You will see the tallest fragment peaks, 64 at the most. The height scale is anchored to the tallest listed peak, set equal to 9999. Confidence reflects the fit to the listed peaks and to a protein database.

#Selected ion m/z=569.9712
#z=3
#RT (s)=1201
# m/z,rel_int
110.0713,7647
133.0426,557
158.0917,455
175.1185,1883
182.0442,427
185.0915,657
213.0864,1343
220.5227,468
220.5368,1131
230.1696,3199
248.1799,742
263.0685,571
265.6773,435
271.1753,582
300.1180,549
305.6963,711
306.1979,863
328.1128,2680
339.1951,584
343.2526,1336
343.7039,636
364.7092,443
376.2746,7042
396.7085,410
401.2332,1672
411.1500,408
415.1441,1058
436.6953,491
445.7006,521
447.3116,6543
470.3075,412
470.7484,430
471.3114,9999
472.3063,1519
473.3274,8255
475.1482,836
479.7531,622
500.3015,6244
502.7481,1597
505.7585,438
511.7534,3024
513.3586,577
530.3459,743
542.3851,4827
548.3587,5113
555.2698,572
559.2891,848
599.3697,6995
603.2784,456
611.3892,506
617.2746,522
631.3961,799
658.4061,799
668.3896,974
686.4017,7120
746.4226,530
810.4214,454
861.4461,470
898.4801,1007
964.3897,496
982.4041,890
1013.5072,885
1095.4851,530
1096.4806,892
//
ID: [TMT6plex]-GNVVSPDDM[Oxidation]TAK[TMT6plex] - 0.99
Chemical formula: C66[13C]8H124N16[15N]2O25S | Monoisotopic mass: 1706.8915 Da | Precursor mass error: +0.2 ppm | Matched intensity: 58% | Cleavages seen: 9 of 11 | Protein match: Leucine--tRNA ligase (leuS, A0ABX6NDF9) | Protein positions: 589-600
Ion assignments: {"376.2746": "y1", "447.3116": "y2", "548.3587": "y3", "810.4214": "y5", "511.7534": "y7(2+)", "555.2698": "y8(2+)", "401.2332": "b2", "500.3015": "b3", "599.3697": "b4", "686.4017": "b5", "898.4801": "b7", "1013.5072": "b8", "530.3459": "y3-H2O", "265.6773": "y3-H2O(2+)", "631.3961": "y4-CH4SO", "339.1951": "y4-H2O(2+)", "746.4226": "y5-CH4SO", "396.7085": "y5-H2O(2+)", "861.4461": "y6-CH4SO", "479.7531": "y7-CH4SO(2+)", "502.7481": "y7-H2O(2+)", "668.3896": "b5-H2O", "472.3063": "a3", "658.4061": "a5", "185.0915": "SP internal", "213.0864": "PD internal", "263.0685": "DM[Oxidation] internal", "300.1180": "SPD internal", "328.1128": "PDD internal", "415.1441": "SPDD internal", "475.1482": "PDDM[Oxidation] internal", "230.1696": "whole tag"}

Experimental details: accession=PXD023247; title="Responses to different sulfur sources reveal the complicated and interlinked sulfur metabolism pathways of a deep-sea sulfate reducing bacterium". The sample was taken from Oceanidesulfovibrio marinus. Conditions of this sample: run type: fraction series; strain: CS1; material: cells. Digestion protease: trypsin. MS/MS on Q Exactive Plus, fragmentation by HCD.